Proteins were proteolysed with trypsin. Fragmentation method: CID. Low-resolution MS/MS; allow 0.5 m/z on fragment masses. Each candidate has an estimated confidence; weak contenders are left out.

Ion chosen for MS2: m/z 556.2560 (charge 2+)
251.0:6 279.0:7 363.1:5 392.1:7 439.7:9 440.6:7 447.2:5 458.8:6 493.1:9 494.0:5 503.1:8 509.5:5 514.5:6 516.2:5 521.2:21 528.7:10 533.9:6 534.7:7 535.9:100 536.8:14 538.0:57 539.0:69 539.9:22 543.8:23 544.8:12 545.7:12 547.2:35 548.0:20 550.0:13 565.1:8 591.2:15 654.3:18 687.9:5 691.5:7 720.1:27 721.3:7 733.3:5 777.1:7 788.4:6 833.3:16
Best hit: DYLEWTER (confidence 85%)
Monoisotopic mass: 1110.4982 Da
Precursor mass error: -0.7 ppm
Intensity explained: 24%
Backbone bonds with an ion: 3 of 7
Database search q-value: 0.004
Order taken from the database: D1-Y2, W5-R8
Ions assigned: 251.0 [a2]; 279.0 [b2]; 392.1 [b3]; 503.1 [b4-H2O]; 521.2 [b4]; 547.2 [precursor-H2O 2+]; 591.2 [y4]; 720.1 [y5]; 721.3 [y5 isotope]; 833.3 [y6]